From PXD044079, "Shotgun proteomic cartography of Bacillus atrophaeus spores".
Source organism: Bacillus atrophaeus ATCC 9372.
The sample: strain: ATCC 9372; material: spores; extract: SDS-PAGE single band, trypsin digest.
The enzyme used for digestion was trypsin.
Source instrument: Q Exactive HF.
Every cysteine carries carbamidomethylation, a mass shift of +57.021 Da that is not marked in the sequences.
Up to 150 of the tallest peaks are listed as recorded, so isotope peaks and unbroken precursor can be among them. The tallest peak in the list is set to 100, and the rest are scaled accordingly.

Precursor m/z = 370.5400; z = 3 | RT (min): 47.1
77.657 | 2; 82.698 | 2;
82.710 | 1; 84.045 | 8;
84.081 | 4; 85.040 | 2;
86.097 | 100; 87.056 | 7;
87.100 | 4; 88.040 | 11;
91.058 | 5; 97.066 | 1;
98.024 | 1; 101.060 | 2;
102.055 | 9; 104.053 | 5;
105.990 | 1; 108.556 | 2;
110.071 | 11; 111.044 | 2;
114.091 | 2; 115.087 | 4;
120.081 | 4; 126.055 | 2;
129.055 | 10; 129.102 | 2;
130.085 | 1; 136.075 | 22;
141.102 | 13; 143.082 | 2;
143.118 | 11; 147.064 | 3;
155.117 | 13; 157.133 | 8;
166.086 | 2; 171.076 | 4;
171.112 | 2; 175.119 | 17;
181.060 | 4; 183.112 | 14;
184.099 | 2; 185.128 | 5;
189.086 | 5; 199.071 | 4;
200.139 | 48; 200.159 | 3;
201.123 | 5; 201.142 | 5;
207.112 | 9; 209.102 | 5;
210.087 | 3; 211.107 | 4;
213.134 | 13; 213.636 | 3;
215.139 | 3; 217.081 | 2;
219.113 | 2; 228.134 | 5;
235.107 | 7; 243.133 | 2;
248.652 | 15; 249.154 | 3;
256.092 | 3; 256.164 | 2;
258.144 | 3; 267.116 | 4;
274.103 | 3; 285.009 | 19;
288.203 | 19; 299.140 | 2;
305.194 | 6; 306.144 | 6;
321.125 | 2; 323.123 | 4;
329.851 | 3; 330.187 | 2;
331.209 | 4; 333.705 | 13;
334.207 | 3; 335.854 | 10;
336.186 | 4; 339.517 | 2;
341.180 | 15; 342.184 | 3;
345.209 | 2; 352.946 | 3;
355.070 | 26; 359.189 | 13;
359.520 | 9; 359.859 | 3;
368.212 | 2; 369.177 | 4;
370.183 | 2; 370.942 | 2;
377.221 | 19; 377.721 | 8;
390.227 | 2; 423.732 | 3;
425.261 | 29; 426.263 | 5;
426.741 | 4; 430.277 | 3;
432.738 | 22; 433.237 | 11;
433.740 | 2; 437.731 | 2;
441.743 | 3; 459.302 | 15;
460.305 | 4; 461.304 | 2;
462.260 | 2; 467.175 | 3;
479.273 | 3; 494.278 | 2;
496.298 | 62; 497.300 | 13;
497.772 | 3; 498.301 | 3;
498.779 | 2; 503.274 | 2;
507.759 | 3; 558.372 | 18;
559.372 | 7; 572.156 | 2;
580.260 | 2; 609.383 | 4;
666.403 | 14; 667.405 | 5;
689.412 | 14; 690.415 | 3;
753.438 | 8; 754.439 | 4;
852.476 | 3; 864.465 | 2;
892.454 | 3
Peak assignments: 84.045 [imm. E-H2O], 86.097 [imm. L/I], 87.056 [a1], 87.100 [imm. L/I 13C], 102.055 [imm. E], 110.071 [imm. H], 143.118 [internal GI-CO], 157.133 [internal IA-CO], 171.112 [internal GI], 175.119 [y1], 185.128 [internal IA], 189.086 [internal ES-CO], 199.071 [internal ES-H2O], 200.139 [a2], 201.142 [a2 13C], 209.102 [internal AH], 211.107 [b2-NH3], 213.134 [y3++], 213.636 [y3++ 13C], 215.139 [internal IE-CO], 217.081 [internal ES], 228.134 [b2], 243.133 [internal IE], 248.652 [y4++], 249.154 [y4++ 13C], 256.092 [internal ESG-H2O], 258.144 [internal SGI], 274.103 [internal ESG], 288.203 [y2], 305.194 [y5++], 333.705 [y6++], 334.207 [y6++ 13C], 368.212 [y7-H2O++], 377.221 [y7++], 377.721 [y7++ 13C], 425.261 [y3], 426.263 [y3 13C], 432.738 [y8-H2O++], 433.237 [y8-H2O++ 13C], 433.740 [y8-H2O++ 13C2], 441.743 [y8++], 479.273 [y4-NH3], 496.298 [y4], 497.300 [y4 13C], 498.301 [y4 13C2], 609.383 [y5], 666.403 [y6], 667.405 [y6 13C], 753.438 [y7], 754.439 [y7 13C], 864.465 [y8-H2O]
Proposed peptide: NIESGIAHIR
Estimated confidence: firm
PTMs: none
Chemical formula: C47H80N16O15
Calculated mass: 1108.5989 Da
Matched intensity: 57%
Bond coverage: 8 of 9
Species: Bacillus atrophaeus
Measured neutral mass: 1108.598 Da
Residues whose order the peaks leave open: N1-I2